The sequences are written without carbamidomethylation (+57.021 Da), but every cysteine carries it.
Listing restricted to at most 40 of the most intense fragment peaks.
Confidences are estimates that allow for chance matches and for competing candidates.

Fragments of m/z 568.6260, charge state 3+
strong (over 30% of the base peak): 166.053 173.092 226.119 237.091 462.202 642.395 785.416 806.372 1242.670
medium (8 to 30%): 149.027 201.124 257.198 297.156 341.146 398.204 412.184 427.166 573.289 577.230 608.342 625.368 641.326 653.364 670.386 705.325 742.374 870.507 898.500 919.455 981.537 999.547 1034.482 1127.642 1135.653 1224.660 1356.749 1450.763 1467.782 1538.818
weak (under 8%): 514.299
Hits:
* KKEQGVDLTKDPQAM[Oxidation], 0.99
Calculated mass: 1702.8560 Da; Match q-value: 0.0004; Termini: one end was not made by the enzyme
Labelled peaks:
| m/z | ion |
|---|---|
| 166.053 | y1 |
| 237.091 | y2 |
| 785.416 | b7 |
| 462.202 | y4 |
| 1242.670 | b11 |
| 226.119 | internal PQ |
| 642.395 | a6 |
| 806.372 | y7 |
| 173.092 | y2-CH4SO |
| 1224.660 | b11-H2O |
| 670.386 | b6 |
| 705.325 | y6 |
| 641.326 | y6-CH4SO |
| 999.547 | b9 |
| 1467.782 | b13 |
| 898.500 | b8 |
| 398.204 | y4-CH4SO |
| 297.156 | internal PQA |
| 1538.818 | b14 |
| 257.198 | b2 |
| 412.184 | internal DPQA |
| 1034.482 | y9 |
| 1127.642 | b10 |
| 1450.763 | b13-NH3 |
| 742.374 | y7-CH4SO |
| 870.507 | a8 |
| 981.537 | b9-H2O |
| 341.146 | internal DPQ |
| 577.230 | y5 |
| 919.455 | y8 |
| 653.364 | b6-NH3 |
| 514.299 | b4 |

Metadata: Derived from Caenorhabditis elegans. Conditions of this sample: strain: syp-4::ha(ie29); gfp::cosa-1(meIs8); genotype: HA-tagged SYP-4, GFP-tagged COSA-1; material: meiotic nuclei from germline; time: young adult (48 hours after L1); medium: peptone-enriched nematode growth medium with E. coli OP50; treatment: bait: anti-HA antibody (SYP-4::HA); extract: anti-HA immunoprecipitation, in-gel digestion. Enzyme: chymotrypsin.